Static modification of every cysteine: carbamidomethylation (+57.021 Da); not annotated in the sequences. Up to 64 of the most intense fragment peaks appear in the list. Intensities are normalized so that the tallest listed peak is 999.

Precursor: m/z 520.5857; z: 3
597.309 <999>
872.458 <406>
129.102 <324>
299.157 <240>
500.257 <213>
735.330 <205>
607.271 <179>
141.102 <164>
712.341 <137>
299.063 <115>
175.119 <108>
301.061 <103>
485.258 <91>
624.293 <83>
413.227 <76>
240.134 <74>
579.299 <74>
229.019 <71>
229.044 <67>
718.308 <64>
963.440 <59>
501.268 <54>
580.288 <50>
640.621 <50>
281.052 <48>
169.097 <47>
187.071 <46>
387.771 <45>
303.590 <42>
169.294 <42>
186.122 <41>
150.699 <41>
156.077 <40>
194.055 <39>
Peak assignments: y1 +R 175.119, y3 +TH 413.227, y4 +S 500.257, y5 +P 597.309, y5^2 299.157, y6 +D 712.341, b5 607.271, b6 +Q 735.330, b8 +ID 963.440, y5-H2O 579.299, y5-NH3 580.288, b2-H2O 240.134, b6-NH3 718.308, internal GE 187.071
Suggested sequence: KEYGEQIDPSTHR
Confidence: 0.99
PTMs: none
Chemical formula: C66H102N20O24
Share of listed intensity explained: 57%
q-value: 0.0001
Protein's organism: Homo sapiens
Order taken from the database: K1-E5, T11-H12

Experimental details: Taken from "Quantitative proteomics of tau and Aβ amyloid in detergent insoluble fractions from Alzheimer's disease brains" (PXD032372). This one is from Homo sapiens. The sample was digested using Lys-N. Recorded with HCD fragmentation (instrument: Orbitrap Eclipse).